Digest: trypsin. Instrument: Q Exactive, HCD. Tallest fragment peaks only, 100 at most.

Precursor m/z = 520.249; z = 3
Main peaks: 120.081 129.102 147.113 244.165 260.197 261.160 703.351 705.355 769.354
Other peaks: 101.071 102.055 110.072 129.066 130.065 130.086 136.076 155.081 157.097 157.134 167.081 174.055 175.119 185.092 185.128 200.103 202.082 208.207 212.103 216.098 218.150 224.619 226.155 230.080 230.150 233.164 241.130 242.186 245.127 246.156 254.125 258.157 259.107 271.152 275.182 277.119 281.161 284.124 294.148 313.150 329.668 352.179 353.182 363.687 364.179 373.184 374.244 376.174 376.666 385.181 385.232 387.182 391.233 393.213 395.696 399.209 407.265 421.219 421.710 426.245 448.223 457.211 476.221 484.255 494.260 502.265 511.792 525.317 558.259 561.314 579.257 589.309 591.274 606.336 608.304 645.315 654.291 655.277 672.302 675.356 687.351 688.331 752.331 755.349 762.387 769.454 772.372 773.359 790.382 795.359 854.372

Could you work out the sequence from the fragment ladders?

With m/z 520.249 and charge 3+, the precursor has a neutral mass of 1557.725 Da.

y ions read from the C-terminal end; the starting point is water plus a proton (19.018):
y1 147.113: +128.095 = K
y2 294.148: +147.035 = M(+15.99)
y3 457.211: +163.063 = Y
y4 558.259: +101.048 = T
y5 672.302: +114.043 = N
y6 769.354: +97.052 = P
From the final y ion to the whole peptide (MH+): 789.38 = residues left unassigned

In the b series, reading runs from the N-terminus and begins at a proton (1.007):
b2 258.157: +257.150 = maybe E + K, or R + T; order not shown
b ion 476.221: +218.064 = maybe A + M(+15.99), or M + S; order not shown
b ion 589.309: +113.088 = L/I
b ion 703.351: +114.042 = N
b ion 790.382: +87.031 = S

So far the sequence reads [gap 257.150][gap 218.064]LNSPNTYM(+15.99)K, with masses in place of the unread parts. Each L may be isoleucine.

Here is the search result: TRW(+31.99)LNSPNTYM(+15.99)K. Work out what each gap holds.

257.150: TR, 257.149 by calculation
218.064: W(+31.99), 218.069 by calculation
Its calculated mass is 1557.725 Da, and the precursor gives 1557.725.

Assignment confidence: high
Assignments: 129.102 = y1-H2O, 703.351 = b5, 147.113 = y1, 769.354 = y6, 705.355 = y6-CH4SO, 790.382 = b6, 762.387 = a6, 385.181 = y6++, 476.221 = b3, 589.309 = b4, 672.302 = y5, 561.314 = a4, 558.259 = y4, 294.148 = y2, 136.076 = imm Y, 130.086 = y1-NH3, 608.304 = y5-CH4SO, 494.260 = y4-CH4SO, 353.182 = y6-CH4SO++, 457.211 = y3, 395.696 = b6++, 772.372 = b6-H2O, 387.182 = b6-NH3++, 773.359 = b6-NH3, 675.356 = a5, 376.666 = y6-NH3++, 258.157 = b2, 655.277 = y5-NH3, 230.150 = y2-CH4SO, 241.130 = b2-NH3, 313.150 = PNT internal, 277.119 = y2-NH3, 352.179 = b5++, 393.213 = y3-CH4SO, 752.331 = y6-NH3, 654.291 = y5-H2O, 376.174 = y6-H2O++